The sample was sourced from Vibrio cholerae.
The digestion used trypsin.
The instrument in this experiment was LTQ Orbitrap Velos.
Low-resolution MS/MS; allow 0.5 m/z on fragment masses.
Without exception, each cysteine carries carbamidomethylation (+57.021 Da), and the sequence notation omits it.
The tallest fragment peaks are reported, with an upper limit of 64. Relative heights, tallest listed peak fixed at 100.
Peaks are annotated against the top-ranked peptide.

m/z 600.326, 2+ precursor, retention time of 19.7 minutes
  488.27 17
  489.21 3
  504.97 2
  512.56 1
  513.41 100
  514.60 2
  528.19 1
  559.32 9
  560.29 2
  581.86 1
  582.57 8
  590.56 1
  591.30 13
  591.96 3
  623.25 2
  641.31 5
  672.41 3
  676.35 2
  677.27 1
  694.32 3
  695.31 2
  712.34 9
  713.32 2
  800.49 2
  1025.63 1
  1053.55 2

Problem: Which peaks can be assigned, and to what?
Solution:
y(4)	488.27
y(5)	559.32
y(6)	672.41
y(7)	800.49
y(9)²⁺	513.41
b(5)	528.19
b(6)	641.31
b(7)	712.34
b(10)	1053.55
b(7)-H2O	694.32
precursor-H2O²⁺	591.30
y(4) isotope	489.21
y(5) isotope	560.29
b(7) isotope	713.32

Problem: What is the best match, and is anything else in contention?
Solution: SSPQQLAPLMK [0.99]